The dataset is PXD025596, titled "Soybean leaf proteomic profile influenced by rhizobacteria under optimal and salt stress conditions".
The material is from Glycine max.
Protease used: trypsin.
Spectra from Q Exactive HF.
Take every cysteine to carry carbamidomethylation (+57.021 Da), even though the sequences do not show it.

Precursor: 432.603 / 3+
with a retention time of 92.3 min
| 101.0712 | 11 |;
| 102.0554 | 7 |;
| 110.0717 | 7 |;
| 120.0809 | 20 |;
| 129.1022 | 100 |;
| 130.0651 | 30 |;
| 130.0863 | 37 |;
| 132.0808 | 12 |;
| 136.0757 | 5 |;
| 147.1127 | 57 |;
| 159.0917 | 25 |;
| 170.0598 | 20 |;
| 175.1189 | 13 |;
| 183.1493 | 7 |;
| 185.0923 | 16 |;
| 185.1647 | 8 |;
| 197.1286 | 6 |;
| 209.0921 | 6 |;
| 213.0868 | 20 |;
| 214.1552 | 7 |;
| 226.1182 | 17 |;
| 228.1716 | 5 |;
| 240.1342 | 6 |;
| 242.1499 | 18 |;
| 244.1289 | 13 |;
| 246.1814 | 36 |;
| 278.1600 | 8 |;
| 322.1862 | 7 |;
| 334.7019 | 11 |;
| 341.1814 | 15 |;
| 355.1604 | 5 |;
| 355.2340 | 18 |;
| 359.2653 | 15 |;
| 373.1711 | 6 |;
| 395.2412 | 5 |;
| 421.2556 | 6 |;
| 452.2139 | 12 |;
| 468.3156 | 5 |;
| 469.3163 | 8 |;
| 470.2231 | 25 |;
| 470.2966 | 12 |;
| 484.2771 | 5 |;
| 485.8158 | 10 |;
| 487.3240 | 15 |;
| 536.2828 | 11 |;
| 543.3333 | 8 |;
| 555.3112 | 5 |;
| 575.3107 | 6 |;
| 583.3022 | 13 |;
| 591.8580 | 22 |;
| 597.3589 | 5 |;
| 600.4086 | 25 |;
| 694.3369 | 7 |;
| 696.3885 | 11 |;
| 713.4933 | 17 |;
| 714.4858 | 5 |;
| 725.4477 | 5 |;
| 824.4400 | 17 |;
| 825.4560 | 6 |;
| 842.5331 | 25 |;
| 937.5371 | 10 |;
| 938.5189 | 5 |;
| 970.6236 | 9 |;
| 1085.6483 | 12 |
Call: IPDKEILQIVK, probability 65%; alternatively IPDKEILQLVK, probability 30%
Precursor neutral mass: 1294.787 Da
Labelled peaks, assuming the first:
mz,ion
129.10,y1-H2O+
147.11,y1+
130.09,y1-NH3+
246.18,y2+
600.41,y5+
470.22,internal-PDKE
842.53,y7+
591.86,y10++
355.23,internal-ILQ
713.49,y6+
341.18,internal-PDK
487.32,y4+
359.27,y3+
583.30,b5+
470.30,y4-NH3+
1085.65,y9+
101.07,imm(Q)
696.39,b6+
485.82,y8++
937.54,b8+
970.62,y8+
543.33,y9++
469.32,y4-H2O+
183.15,a2+
102.06,imm(E)
373.17,internal-DKE
468.32,internal-ILQI
484.28,internal-EILQ
228.17,y2-H2O+
355.16,internal-DKE-H2O
555.31,a5+